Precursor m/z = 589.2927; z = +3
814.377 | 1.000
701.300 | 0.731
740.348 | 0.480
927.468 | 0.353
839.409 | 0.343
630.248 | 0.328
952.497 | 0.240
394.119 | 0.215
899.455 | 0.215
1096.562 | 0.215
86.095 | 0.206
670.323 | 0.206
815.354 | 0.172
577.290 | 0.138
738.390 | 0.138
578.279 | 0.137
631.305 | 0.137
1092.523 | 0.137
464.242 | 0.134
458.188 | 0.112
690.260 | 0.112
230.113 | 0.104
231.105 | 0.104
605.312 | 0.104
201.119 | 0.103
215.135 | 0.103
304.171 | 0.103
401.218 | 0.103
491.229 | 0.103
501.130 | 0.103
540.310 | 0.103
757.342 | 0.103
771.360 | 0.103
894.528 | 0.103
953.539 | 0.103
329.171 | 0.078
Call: [Carbamidomethyl]-DRGEDALIVYDDLSK (speculative) or DRGE[Carbamidomethyl]DALIVYDDLSK (speculative)
Annotation (first sequence): 86.10 imm. L/I, 577.29 y5+, 630.25 b5+, 740.35 y6+, 814.38 b7+, 839.41 y7+, 899.46 a8+, 927.47 b8+, 952.50 y8+

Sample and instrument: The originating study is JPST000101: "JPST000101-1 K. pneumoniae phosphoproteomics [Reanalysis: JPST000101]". The sample was prepared from Klebsiella pneumoniae. The sample: extract: phosphopeptide enrichment. The proteins had been digested by trypsin. Measurements were performed with TripleTOF 5600 as the instrument.